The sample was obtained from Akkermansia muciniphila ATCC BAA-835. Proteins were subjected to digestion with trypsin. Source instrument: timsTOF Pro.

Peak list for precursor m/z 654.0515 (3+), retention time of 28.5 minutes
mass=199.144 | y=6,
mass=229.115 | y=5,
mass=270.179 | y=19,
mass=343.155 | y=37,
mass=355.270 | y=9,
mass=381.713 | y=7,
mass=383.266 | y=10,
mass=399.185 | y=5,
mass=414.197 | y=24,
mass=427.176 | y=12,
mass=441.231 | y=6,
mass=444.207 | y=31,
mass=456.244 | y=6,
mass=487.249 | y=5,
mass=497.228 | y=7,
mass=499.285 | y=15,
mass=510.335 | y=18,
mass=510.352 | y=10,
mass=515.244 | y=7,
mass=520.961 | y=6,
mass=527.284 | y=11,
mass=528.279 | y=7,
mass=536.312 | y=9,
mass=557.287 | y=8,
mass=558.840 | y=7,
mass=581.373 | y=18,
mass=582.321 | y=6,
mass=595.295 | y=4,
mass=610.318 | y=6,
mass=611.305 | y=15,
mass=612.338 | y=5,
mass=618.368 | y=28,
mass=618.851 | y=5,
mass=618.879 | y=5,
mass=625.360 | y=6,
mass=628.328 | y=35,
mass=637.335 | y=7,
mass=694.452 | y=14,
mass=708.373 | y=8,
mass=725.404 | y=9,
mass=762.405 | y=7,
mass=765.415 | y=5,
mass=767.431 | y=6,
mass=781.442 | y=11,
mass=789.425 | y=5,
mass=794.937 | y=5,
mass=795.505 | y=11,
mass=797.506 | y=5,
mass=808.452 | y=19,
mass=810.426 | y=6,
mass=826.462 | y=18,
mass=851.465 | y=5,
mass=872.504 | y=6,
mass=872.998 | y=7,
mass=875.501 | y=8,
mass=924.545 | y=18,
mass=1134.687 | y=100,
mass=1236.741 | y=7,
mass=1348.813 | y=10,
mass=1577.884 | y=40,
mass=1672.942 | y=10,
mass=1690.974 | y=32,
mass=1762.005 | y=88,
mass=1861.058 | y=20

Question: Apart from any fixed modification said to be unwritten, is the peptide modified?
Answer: Modifications to report: none.

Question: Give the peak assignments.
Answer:
m/z 199.144: b2
m/z 270.179: b3
m/z 355.270: y3-H2O
m/z 383.266: b4
m/z 414.197: internal AIND
m/z 441.231: internal TPIE
m/z 444.207: internal NDLT
m/z 456.244: internal INDL
m/z 510.335: y4
m/z 558.840: y10-H2O++
m/z 581.373: y5
m/z 595.295: b6-NH3
m/z 612.338: b6
m/z 618.368: y11++
m/z 694.452: y6
m/z 725.404: b7
m/z 795.505: y7
m/z 808.452: b8-H2O
m/z 826.462: b8
m/z 872.504: y16-H2O++
m/z 872.998: y16-NH3++
m/z 924.545: y8
m/z 1134.687: y10
m/z 1348.813: y12
m/z 1577.884: y14
m/z 1672.942: y15-H2O
m/z 1690.974: y15
m/z 1762.005: y16
m/z 1861.058: y17

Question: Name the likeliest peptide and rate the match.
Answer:
* VVAINDLTPIETIAHLLK (firm)

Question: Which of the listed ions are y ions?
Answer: y4, y5, y6, y7, y8, y10, y11, y12, y14, y15, y16 and y17.

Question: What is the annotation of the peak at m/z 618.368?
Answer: For m/z 618.368, the assignment is y11++: the last 11 residues (TPIETIAHLLK), charge 2+.

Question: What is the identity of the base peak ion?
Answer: m/z 1134.687 = y10; the last 10 residues (PIETIAHLLK), charge 1+.

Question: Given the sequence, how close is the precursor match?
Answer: From the calculated m/z, 654.0541, an error of -4.0 ppm follows.